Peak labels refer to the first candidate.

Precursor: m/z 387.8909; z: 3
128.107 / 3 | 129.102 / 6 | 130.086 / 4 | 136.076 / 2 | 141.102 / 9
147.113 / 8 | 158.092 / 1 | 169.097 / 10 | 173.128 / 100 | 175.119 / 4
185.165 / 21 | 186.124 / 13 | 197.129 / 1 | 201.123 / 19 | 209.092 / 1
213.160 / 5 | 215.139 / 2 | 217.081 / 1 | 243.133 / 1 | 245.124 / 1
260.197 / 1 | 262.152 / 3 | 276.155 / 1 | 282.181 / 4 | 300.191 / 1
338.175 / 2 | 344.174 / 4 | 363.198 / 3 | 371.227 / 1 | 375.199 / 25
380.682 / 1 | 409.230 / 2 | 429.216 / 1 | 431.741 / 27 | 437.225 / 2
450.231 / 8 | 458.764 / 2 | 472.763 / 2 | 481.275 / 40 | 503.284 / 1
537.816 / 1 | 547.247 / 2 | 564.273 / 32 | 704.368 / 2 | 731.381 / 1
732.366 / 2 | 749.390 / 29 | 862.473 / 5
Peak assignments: y1-NH3 at 158.092 | a2 at 173.128 | y1 at 175.119 | int LV-CO at 185.165 | b2 at 201.123 | int LV at 213.160 | y2-NH3 at 245.124 | y2 at 262.152 | b3-H2O at 282.181 | b3 at 300.191 | y3 at 363.198 | y6++ at 375.199 | y7++ at 431.741 | y4 at 450.231 | y8-NH3++ at 472.763 | y8++ at 481.275 | y9++ at 537.816 | y5-NH3 at 547.247 | y5 at 564.273 | y6-H2O at 731.381 | y6-NH3 at 732.366 | y6 at 749.390 | y7 at 862.473
Peptide call: SLVIK(cam)NSTSR
Match confidence: very likely, 90%
Elemental formula: C48H88N16O17; Monoisotopic mass: 1160.6513 Da; Explained intensity: 81%; Taxon: Homo sapiens; Residues whose order the peaks leave open: none

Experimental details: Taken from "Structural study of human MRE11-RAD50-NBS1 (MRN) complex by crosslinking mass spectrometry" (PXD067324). Derived from Homo sapiens. Conditions of this sample: material: purified recombinant MRN complex with ATM and DNA; strain: Expi293F (expression host); treatment: BS3 crosslinking with 80 bp dsDNA, ATP and ATM; extract: in-gel trypsin digest. The digesting enzyme was trypsin. The spectra were recorded on Orbitrap Exploris 480. The software merged each recognised isotope cluster into one peak at charge 1.